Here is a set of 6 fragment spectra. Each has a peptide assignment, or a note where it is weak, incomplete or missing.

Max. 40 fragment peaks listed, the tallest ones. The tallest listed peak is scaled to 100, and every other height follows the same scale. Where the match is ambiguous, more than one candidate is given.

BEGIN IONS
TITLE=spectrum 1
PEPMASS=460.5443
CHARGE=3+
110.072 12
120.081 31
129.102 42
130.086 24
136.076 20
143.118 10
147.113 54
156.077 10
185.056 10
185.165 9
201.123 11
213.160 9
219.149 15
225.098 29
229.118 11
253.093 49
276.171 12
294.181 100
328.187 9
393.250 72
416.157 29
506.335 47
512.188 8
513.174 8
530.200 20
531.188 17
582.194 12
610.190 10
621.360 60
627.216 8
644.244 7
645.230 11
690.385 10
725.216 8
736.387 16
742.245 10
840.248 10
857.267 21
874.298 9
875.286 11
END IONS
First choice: DHYNNN[Deamidated]DIVFK [high, 95%]
Modified residues: deamidation on N6 | Molecular formula: C61H86N16O21 | Calculated monoisotopic mass: 1378.6153 Da | Error: -3.1 ppm | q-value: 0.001 | Protein match: Conserved repeat domain protein (Fjoh_3952, A5FCV7) | Organism: Flavobacterium johnsoniae
Marked peaks:
  294.181 y2
  393.250 y3
  621.360 y5
  147.113 y1
  253.093 b2
  506.335 y4
  129.102 y1-18
  120.081 imm F
  416.157 b3
  225.098 a2
  130.086 y1-17
  857.267 b7-17
  530.200 b4
  136.076 imm Y
  736.387 y6
  276.171 y2-18
  110.072 imm H
  229.118 int(DI)
  201.123 int(DI-28)
  742.245 b6-17
  874.298 b7
  185.165 int(IV-28)
  328.187 int(DIV)
  213.160 int(IV)
  512.188 b4-18
  627.216 b5-17
  513.174 b4-17
  644.244 b5

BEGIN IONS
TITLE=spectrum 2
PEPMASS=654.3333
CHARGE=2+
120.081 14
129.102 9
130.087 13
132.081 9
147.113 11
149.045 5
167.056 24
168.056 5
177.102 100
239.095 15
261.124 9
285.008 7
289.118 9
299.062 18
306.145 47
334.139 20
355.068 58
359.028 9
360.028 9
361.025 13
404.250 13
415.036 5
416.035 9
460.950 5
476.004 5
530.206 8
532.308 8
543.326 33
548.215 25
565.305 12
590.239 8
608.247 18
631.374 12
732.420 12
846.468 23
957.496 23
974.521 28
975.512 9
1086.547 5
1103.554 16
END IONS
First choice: [Carbamidomethyl]-FEQNTVQGSIK [low, 60%] / FE[Carbamidomethyl]QNTVQGSIK [very low, 25%]
The site of the modification is ambiguous.
Protein match: Small ribosomal subunit protein uS8 (rpsH, A5FN07) | Organism: Flavobacterium johnsoniae
Marked peaks (best match):
  177.102 a1
  306.145 a2
  974.521 y9
  846.468 y8
  957.496 y9-17
  334.139 b2
  1103.554 y10
  120.081 imm F
  404.250 y4
  130.087 y1-17
  732.420 y7
  631.374 y6
  147.113 y1
  129.102 y1-18
  532.308 y5
  1086.547 y10-17

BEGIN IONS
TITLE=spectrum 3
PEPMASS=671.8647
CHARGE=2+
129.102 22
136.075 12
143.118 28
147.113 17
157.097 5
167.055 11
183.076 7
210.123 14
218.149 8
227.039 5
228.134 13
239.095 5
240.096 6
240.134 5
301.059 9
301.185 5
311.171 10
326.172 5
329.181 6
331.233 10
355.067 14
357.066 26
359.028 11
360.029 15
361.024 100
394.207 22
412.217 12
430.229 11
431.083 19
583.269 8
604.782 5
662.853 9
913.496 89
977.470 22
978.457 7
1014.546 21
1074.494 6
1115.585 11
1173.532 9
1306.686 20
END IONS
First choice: [Formyl]-KATTPEVAADLAK [moderate, 75%] / K[Formyl]ATTPEVAADLAK [very low, 15%]
The site of the modification is ambiguous.
Protein match: TPR repeat-containing protein (Fjoh_0488, A5FMN9) | Organism: Flavobacterium johnsoniae
Marked peaks (best match):
  913.496 y9
  129.102 a1
  1014.546 y10
  147.113 y1
  210.123 b2-18
  228.134 b2
  412.217 b4-18
  1115.585 y11
  430.229 b4
  331.233 y3
  311.171 b3-18
  662.853 prec-18^2+
  218.149 y2
  583.269 int(PEVAAD)
  329.181 b3
  326.172 int(PEV)
  301.185 a3
  157.097 b1

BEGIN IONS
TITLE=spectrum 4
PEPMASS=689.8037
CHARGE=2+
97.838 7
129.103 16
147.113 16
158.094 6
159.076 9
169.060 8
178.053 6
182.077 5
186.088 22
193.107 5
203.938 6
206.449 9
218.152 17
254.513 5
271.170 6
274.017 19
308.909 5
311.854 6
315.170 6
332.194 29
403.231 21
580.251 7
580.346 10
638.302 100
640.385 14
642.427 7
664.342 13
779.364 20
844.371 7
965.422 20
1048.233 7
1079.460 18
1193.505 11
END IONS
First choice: ANNNE[Carbamidomethyl]DNFANAK [moderate, 70%]
Marked peaks:
  332.194 y3
  186.088 b2
  403.231 y4
  779.364 y7
  965.422 y8
  1079.460 y9
  218.152 y2
  129.103 y1-18
  147.113 y1
  664.342 y6
  1193.505 y10
  169.060 b2-17
  315.170 y3-17
  158.094 a2

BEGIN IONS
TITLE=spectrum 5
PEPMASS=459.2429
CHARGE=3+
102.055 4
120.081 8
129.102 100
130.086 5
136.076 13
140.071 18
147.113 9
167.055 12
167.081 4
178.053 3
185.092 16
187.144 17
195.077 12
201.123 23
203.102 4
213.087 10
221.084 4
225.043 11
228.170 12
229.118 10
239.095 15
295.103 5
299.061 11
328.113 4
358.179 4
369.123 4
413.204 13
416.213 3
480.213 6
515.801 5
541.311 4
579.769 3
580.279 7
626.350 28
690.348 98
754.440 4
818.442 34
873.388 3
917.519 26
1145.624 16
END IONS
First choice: ETDIVKPLM[Oxidation]E[Carbamidomethyl]K [moderate, 75%]
Marked peaks:
  129.102 y1-18
  690.348 y5
  818.442 y6
  626.350 y5-64
  917.519 y7
  1145.624 y9
  213.087 b2-18
  147.113 y1
  480.213 y3
  130.086 y1-17
  515.801 y8^2+
  328.113 b3-18
  102.055 a1
  203.102 a2
  358.179 int(PLM[Oxidation])
  416.213 y3-64

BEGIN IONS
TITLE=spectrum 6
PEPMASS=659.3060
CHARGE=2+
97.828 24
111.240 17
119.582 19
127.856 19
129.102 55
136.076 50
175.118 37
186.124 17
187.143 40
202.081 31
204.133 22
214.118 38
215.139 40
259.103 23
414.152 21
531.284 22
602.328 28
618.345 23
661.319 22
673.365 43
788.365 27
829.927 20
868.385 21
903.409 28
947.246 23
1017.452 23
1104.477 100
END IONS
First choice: VNSNS[Formyl]DAANLER [high, 90%]
Modified residues: formylation on S5 | Molecular formula: C51H84N18O23 | Calculated monoisotopic mass: 1316.5957 Da | Error: +1.3 ppm | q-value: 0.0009 | Protein match: Iron complex outermembrane recepter protein (SAMN05444388_11291, A0A1M5TY00) | Organism: Flavobacterium johnsoniae
Marked peaks:
  1104.477 y10
  673.365 y6
  214.118 b2
  175.118 y1
  202.081 int(NS)
  903.409 y8
  602.328 y5
  1017.452 y9
  531.284 y4
  186.124 a2

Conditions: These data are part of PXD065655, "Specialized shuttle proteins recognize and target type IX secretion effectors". Organism(s): Flavobacterium johnsoniae. The peptides come from proteins digested with trypsin. MS used: Q Exactive Plus. Fragment m/z values are singly charged equivalents where a charge could be assigned, and as recorded otherwise.